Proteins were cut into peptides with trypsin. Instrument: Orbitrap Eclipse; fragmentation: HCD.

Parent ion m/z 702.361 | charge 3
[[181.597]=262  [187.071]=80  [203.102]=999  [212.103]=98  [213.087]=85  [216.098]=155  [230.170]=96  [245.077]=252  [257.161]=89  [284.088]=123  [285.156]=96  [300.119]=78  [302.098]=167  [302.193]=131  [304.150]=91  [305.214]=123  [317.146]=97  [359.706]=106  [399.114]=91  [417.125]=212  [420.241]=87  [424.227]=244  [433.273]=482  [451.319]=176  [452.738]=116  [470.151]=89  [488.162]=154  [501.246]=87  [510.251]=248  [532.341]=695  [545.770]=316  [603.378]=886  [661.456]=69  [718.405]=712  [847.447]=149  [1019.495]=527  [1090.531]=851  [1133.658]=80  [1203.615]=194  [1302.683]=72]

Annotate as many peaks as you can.
| m/z | ion |
|---|---|
| 203.102 | y2 +PS |
| 304.150 | y3 +T |
| 433.273 | b1 +(tmtpro)-Q |
| 532.341 | b2 +V |
| 603.378 | b3 +A |
| 718.405 | b4 +D |
| 847.447 | b5 +E |
| 1019.495 | b7 +GD |
| 1090.531 | b8 +A |
| 1203.615 | b9 +L |
| 1302.683 | b10 +V |
| 187.071 | internal-AD |
| 216.098 | internal-SQ |
| 245.077 | internal-DE |
| 284.088 | internal-DEG-H2O |
| 285.156 | internal-VAGG |
| 302.098 | internal-DEG |
| 317.146 | internal-SQT |
| 417.125 | internal-DEGD |
| 305.214 | whole tag |

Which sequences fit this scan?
{"(tmtpro)-QVADEGDALVAGGVSQTPS": "99%"}

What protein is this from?
Betaine--homocysteine S-methyltransferase 1 (Bhmt, O35490), residues 109 to 127; it is shared, with other genes numbering 1.

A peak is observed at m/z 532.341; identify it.
Ion b2 is the peak at m/z 532.341: the first 2 residues (QV), charge 1+.

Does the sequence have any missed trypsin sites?
Missed cleavages: none.

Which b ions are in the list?
b1, b2, b3, b4, b5, b7, b8, b9 and b10.